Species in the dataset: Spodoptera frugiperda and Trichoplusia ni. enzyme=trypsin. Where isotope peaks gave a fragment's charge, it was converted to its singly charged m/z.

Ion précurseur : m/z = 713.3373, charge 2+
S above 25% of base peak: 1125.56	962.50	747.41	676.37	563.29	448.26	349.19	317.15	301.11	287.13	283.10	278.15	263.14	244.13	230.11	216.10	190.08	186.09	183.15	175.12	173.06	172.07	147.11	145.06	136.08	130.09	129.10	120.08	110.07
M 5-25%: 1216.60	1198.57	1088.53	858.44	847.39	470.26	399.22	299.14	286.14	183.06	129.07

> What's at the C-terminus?
Lysine, i.e. K.

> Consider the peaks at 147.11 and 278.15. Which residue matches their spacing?
A gap of 131.04 fits methionine (M), residue mass 131.04.

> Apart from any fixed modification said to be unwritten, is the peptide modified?
Modifications to report: none.

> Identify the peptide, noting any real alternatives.
DGQYSQAIDVAMK (confidence 0.99)

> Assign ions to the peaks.
301.11 b3 | 136.08 Imm-Y | 173.06 b2 | 147.11 y1 | 962.50 y9 | 349.19 y3 | 129.10 y1-H2O | 563.29 y5 | 747.41 y7 | 278.15 y2 | 448.26 y4 | 130.09 y1-NH3 | 283.10 b3-H2O | 1125.56 y10 | 186.09 GQ internal | 145.06 a2 | 676.37 y6 | 287.13 SQA internal | 216.10 SQ internal | 286.14 DVA internal | 858.44 y8-NH3 | 399.22 AIDV internal

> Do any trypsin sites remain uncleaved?
Missed sites: 0.

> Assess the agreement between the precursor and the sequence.
The mass error is -0.4 ppm, as the calculated m/z is 713.3376.